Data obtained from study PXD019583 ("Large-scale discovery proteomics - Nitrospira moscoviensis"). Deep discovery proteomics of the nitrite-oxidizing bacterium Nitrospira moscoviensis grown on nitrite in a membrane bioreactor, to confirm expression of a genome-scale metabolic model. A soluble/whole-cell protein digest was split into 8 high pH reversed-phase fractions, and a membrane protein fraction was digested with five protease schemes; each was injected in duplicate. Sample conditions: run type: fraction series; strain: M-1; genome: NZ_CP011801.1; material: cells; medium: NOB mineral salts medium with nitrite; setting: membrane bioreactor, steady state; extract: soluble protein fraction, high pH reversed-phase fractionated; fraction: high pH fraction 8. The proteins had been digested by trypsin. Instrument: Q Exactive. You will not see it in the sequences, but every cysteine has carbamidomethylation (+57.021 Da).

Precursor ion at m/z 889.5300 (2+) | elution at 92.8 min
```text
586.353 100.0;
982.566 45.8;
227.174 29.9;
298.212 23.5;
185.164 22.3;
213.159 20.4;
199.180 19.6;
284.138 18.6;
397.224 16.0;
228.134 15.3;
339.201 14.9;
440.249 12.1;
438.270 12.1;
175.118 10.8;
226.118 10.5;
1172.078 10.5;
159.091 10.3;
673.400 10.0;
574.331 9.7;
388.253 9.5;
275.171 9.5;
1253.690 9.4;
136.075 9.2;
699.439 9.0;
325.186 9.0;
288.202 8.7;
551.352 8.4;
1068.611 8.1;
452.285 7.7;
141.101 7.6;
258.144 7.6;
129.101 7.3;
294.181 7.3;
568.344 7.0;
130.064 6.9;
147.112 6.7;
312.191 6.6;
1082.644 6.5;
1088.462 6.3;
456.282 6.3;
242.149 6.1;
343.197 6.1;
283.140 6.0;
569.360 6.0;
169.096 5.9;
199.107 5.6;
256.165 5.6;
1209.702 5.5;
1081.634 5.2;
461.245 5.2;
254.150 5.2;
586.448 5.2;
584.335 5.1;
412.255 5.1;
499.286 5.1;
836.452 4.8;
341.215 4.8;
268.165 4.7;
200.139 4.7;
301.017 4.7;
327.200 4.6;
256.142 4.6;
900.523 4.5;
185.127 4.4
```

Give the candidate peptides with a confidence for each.
ILAATVQVPWIPTLQK
Conf.: 99%

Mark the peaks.
y1-H2O 129.101
y1 147.112
immonium W 159.091
internal-LA 185.127
internal-PT 199.107
a2 199.180
internal-VQ-CO 200.139
b2 227.174
internal-VQ 228.134
internal-LQ 242.149
internal-PW-CO 256.142
internal-LAA 256.165
y2-NH3 258.144
y2 275.171
internal-PW 284.138
internal-IPT-H2O 294.181
b3 298.212
internal-IPT 312.191
internal-QVP 325.186
internal-VQV 327.200
internal-TLQ 343.197
y3 388.253
internal-PWI 397.224
internal-PTLQ 440.249
b5-H2O 452.285
b6-H2O 551.352
y5-H2O 568.344
b6 569.360
y5 586.353
y6 699.439
y8 982.566
y9 1081.634
y9 13C 1082.644
y10 1209.702

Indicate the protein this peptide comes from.
Fido domain-containing protein (NITMOv2_4368, A0A0K2GIP9), residues 27 to 42.

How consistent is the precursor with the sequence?
Computed m/z 889.5324, giving -2.7 ppm error.

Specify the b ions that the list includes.
b2, b3 and b6.

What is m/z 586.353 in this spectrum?
The annotation at m/z 586.353 is y5, which stands for the last 5 residues (PTLQK), charge 1+.